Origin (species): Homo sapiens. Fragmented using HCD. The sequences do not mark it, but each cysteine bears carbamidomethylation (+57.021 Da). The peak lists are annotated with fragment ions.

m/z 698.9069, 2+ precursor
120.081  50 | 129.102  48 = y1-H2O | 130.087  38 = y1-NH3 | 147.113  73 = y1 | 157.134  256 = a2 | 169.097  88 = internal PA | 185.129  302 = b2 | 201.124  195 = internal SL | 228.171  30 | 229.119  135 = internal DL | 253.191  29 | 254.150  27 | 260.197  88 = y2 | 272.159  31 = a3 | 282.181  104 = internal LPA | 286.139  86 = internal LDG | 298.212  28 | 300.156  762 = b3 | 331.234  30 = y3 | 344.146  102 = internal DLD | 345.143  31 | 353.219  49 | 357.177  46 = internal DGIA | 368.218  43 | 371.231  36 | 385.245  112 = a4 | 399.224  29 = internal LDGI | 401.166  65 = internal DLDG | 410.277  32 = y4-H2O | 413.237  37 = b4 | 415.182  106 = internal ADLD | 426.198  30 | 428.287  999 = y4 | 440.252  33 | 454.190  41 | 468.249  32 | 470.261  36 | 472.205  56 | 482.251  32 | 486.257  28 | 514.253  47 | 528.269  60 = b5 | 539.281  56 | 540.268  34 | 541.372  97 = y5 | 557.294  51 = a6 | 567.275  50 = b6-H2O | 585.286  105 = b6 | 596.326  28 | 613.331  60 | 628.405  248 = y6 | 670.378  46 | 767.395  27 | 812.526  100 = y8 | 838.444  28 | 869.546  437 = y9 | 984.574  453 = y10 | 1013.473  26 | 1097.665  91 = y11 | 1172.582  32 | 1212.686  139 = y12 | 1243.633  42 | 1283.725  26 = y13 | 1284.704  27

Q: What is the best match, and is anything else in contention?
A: LADLDGIASLPALK (secure)